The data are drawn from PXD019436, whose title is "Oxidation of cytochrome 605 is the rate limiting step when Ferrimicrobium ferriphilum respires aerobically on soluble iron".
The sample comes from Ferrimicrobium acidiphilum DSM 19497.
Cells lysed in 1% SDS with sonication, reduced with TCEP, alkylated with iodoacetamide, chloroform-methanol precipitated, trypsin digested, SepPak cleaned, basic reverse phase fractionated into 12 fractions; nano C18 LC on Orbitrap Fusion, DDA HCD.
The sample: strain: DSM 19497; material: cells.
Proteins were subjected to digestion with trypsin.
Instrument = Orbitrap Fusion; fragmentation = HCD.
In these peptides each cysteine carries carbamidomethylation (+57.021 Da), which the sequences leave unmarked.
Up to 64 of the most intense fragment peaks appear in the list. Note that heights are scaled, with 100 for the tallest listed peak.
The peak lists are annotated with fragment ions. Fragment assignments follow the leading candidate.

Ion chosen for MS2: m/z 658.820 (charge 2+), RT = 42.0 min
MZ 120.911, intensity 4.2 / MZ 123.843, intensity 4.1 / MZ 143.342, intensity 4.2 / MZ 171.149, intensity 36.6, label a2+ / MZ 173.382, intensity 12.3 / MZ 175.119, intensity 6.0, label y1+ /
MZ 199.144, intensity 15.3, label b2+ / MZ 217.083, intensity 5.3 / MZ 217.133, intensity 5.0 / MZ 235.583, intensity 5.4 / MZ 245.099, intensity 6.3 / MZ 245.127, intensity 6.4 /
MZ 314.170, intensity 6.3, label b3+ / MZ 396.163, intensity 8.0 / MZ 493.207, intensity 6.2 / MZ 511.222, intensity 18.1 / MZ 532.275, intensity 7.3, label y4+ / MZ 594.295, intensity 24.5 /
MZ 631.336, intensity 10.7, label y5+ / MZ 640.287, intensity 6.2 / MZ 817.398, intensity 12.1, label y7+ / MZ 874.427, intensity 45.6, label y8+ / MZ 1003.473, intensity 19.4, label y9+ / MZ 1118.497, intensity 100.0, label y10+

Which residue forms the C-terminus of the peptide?
Arginine (R)

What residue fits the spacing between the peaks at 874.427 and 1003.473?
The match is glutamate (E): gap 129.046, residue mass 129.043.

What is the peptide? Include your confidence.
VVDEGGEVLEDR (99%)